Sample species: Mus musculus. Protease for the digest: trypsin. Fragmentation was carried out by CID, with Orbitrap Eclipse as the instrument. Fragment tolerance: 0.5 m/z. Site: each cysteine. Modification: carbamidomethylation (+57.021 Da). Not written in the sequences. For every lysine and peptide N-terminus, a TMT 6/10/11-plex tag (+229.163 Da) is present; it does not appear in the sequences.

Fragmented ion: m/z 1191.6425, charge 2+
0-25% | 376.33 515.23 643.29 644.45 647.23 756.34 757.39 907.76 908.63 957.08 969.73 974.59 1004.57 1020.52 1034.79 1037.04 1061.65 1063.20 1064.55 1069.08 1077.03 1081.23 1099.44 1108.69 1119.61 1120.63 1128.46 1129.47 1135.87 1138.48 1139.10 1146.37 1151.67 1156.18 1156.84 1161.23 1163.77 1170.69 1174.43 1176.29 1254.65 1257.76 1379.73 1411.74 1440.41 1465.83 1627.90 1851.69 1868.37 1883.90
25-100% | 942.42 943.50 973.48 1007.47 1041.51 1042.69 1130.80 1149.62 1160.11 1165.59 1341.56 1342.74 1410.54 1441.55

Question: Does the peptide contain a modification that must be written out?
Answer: The answer is no.

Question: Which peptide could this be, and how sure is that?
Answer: VADQLWVPDTYFLNDK
Confidence: high

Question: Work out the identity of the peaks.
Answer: 376.33 y(1) | 1129.47 y(7) | 1341.56 y(9) | 515.23 b(3) | 643.29 b(4) | 756.34 b(5) | 942.42 b(6) | 1041.51 b(7) | 1138.48 b(8) | 644.45 b(4) M+1 | 757.39 b(5) M+1